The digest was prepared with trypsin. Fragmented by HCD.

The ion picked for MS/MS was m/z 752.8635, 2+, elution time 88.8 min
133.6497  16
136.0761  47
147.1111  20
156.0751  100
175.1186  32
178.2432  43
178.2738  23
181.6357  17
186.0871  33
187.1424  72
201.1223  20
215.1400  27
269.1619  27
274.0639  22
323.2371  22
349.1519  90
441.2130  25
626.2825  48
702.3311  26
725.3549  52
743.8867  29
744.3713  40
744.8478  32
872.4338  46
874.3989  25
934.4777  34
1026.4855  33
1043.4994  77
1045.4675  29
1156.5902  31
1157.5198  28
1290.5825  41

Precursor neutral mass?
The expression (m/z − 1.00728) × 2 evaluates to 1503.712 Da.

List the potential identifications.
1. QGYLGNFVNNEIH (prob. 99%)

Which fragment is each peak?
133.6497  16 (?)
136.0761  47 (imm Y)
147.1111  20 (?)
156.0751  100 (y1)
175.1186  32 (?)
178.2432  43 (?)
178.2738  23 (?)
181.6357  17 (?)
186.0871  33 (b2)
187.1424  72 (?)
201.1223  20 (?)
215.1400  27 (?)
269.1619  27 (y2)
274.0639  22 (?)
323.2371  22 (?)
349.1519  90 (b3)
441.2130  25 (?)
626.2825  48 (y5)
702.3311  26 (?)
725.3549  52 (y6)
743.8867  29 (?)
744.3713  40 (?)
744.8478  32 (?)
872.4338  46 (y7)
874.3989  25 (?)
934.4777  34 (?)
1026.4855  33 (?)
1043.4994  77 (y9)
1045.4675  29 (?)
1156.5902  31 (y10)
1157.5198  28 (?)
1290.5825  41 (?)

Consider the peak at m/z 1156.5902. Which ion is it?
Peak m/z 1156.5902 -> y10: the last 10 residues (LGNFVNNEIH), charge 1+.

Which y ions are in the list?
y1, y2, y5, y6, y7, y9 and y10.

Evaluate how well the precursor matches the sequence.
Using the theoretical m/z of 752.8626, one obtains an error of +1.2 ppm.